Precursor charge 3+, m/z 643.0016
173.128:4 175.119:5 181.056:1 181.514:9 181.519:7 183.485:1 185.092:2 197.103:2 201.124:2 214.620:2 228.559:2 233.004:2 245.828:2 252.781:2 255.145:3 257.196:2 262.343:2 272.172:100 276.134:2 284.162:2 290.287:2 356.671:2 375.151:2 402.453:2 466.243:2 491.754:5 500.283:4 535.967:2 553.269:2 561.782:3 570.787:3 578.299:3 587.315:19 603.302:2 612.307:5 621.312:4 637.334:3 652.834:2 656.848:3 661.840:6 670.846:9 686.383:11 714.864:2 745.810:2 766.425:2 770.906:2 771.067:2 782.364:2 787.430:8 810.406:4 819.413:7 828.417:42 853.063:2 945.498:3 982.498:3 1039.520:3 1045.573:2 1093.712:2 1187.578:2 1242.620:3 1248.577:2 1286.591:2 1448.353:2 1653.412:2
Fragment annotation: 175.119 (y1 +R), 272.172 (y2 +P), 500.283 (y4 +LD), 587.315 (y5 +S), 686.383 (y6 +V), 787.430 (y7 +T), 945.498 (y9 +GT), 257.196 (b2 +KK), 766.425 (b6), 982.498 (b8 +TD), 491.754 (b8 2+), 1039.520 (b9 +G), 570.787 (b10 2+ +T), 621.312 (b11 2+ +T), 670.846 (b12 2+ +V), 770.906 (b14 2+ +SL), 828.417 (b15 2+ +D), 255.145 (y2-NH3), 561.782 (b10-H2O 2+), 612.307 (b11-H2O 2+), 661.840 (b12-H2O 2+), 819.413 (b15-H2O 2+), 173.128 (int. TV-CO), 201.124 (int. TV), 276.134 (int. FQ), 375.151 (int. TDGT)
Likeliest peptide: KKSFQFTDGTTVSLDPR (confidence 99%)
Modifications: none
Chemical formula: C85H135N23O28
Monoisotopic mass: 1925.9847 Da
Error: -0.9 ppm
Intensity explained: 74%
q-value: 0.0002
Precursor neutral mass: 1925.983 Da
Order not shown by the fragments: S3-F6, T7-D8

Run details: The sample was obtained from Chlamydomonas reinhardtii. The enzyme used for digestion was trypsin. Instrument = Orbitrap Eclipse.